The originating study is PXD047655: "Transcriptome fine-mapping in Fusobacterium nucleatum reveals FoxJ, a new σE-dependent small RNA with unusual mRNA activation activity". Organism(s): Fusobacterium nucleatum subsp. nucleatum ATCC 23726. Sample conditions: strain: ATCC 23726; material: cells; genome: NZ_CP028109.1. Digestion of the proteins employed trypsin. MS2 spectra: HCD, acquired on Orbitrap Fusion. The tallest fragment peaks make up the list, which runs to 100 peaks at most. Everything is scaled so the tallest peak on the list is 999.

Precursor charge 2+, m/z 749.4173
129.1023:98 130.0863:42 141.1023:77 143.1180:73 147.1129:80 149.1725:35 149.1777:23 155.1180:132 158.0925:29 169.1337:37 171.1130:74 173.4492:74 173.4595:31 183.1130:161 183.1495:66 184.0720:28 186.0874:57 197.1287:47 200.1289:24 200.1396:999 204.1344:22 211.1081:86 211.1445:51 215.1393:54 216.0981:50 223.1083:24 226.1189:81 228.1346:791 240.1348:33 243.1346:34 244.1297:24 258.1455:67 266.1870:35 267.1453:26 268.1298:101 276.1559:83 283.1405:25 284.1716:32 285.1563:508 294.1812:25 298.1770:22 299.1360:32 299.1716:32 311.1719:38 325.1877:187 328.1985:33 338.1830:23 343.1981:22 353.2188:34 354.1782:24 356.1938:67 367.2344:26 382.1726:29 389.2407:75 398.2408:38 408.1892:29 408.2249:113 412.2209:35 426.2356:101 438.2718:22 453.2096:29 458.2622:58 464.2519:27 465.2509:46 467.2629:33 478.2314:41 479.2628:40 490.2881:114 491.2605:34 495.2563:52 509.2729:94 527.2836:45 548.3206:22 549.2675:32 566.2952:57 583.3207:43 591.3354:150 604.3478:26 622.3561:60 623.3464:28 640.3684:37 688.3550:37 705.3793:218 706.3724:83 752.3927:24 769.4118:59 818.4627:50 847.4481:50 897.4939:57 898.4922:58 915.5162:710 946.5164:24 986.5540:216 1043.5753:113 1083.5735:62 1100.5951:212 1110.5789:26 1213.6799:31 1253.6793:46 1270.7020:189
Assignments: 147.11 [y1 +K] | 276.16 [y2 +E] | 389.24 [y3 +L] | 490.29 [y4 +T] | 591.34 [y5 +T] | 705.38 [y6 +N] | 818.46 [y7 +I] | 915.52 [y8 +P] | 458.26 [y8++] | 986.55 [y9 +A] | 1100.60 [y10 +N] | 1213.68 [y11 +L] | 1270.70 [y12 +G] | 228.13 [b2 +NI] | 285.16 [b3 +G] | 398.24 [b4 +L] | 583.32 [b6 +NA] | 129.10 [y1-H2O] | 130.09 [y1-NH3] | 258.15 [y2-H2O] | 688.36 [y6-NH3] | 898.49 [y8-NH3] | 1083.57 [y10-NH3] | 1253.68 [y12-NH3] | 211.11 [b2-NH3] | 267.15 [b3-H2O] | 268.13 [b3-NH3] | 495.26 [b5-NH3] | 566.30 [b6-NH3] | 200.14 [a2] | 143.12 [int(IG-CO)] | 158.09 [int(NA-CO)] | 171.11 [int(IG)] | 183.15 [int(PI-CO)] | 186.09 [int(NA)] | 197.13 [int(TL-H2O)] | 211.14 [int(PI)] | 215.14 [int(TL)] | 216.10 [int(NT)] | 243.13 [int(LE)] | 283.14 [int(NAP)] | 299.17 [int(LNA)] | 325.19 [int(PIN)] | 356.19 [int(GLNA)] | 426.24 [int(PINT)] | 527.28 [int(PINTT)] | 640.37 [int(PINTTL)]
Peptide call: NIGLNAPINTTLEK, probability 0.99
Modified residues: none
Chemical formula: C65H112N18O22
Explained intensity: 73%
Protein: Ribonuclease H1 N-terminal domain-containing protein (HMPREF0397_0074, D5RA39)
Location: 58-71
Organism: Fusobacterium nucleatum
Measured neutral mass: 1496.820 Da
Order not fixed by the main ion series: N1-I2